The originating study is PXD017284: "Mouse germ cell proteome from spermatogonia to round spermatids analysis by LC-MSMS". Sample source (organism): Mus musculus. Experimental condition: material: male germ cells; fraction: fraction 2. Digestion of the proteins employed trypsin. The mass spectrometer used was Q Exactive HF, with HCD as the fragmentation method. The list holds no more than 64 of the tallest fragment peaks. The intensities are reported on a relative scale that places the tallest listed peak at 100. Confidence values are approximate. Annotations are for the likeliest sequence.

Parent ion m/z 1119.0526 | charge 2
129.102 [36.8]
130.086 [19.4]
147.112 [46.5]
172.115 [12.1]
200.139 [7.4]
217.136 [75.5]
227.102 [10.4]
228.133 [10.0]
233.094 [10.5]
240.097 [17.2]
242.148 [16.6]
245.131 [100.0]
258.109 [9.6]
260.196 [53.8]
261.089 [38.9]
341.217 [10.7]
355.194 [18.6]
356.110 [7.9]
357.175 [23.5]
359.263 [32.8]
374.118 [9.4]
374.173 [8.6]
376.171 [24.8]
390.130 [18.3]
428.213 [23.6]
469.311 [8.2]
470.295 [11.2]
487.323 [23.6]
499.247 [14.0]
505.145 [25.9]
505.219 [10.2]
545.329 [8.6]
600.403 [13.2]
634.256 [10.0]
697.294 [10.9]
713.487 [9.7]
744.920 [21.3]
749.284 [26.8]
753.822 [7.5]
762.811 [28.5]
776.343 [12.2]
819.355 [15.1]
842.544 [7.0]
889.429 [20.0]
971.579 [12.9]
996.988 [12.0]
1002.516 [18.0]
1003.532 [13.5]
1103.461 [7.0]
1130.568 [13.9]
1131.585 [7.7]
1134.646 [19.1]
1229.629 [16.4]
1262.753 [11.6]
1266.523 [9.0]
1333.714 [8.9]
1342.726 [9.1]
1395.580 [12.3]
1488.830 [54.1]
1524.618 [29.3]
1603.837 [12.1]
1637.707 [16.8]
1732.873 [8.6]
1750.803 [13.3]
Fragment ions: 129.102 y1-H2O | 130.086 y1-NH3 | 147.112 y1 | 200.139 int. QV-CO | 217.136 a2 | 227.102 int. PE | 228.133 int. QV | 233.094 int. ME-CO | 242.148 int. LQ | 245.131 b2 | 260.196 y2 | 261.089 int. ME | 341.217 int. LQV | 355.194 int. PEK | 356.110 int. EED-H2O | 359.263 y3 | 374.118 int. EED | 374.173 int. LME | 376.171 b3 | 390.130 int. MEE | 469.311 y4-H2O | 470.295 y4-NH3 | 487.323 y4 | 505.219 b4 | 600.403 y5 | 634.256 b5 | 713.487 y6 | 744.920 y12++ | 749.284 b6 | 753.822 b12-H2O++ | 762.811 b12++ | 776.343 int. PEKYEE | 819.355 b13++ | 842.544 y7 | 971.579 y8 | 996.988 y16++ | 1103.461 b9 | 1134.646 y9 | 1262.753 y10 | 1266.523 b10 | 1395.580 b11 | 1488.830 y12 | 1524.618 b12 | 1603.837 y13 | 1637.707 b13 | 1732.873 y14 | 1750.803 b14
Possible peptides:
- MLMEEDPEKYEELLQVIK (near certain)
PTMs: none
Elemental formula: C99H161N21O33S2
Precursor error: -4.5 ppm
Intensity explained: 79%
Bond coverage: 15 of 17
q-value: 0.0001
Protein: NADPH-dependent 3-demethoxyubiquinone 3-hydroxylase, mitochondrial (Coq7, P97478)
Protein positions: 155-172
Species: Mus musculus
Precursor neutral mass: 2236.091 Da
Residues whose order the peaks leave open: M1-L2, P7-E8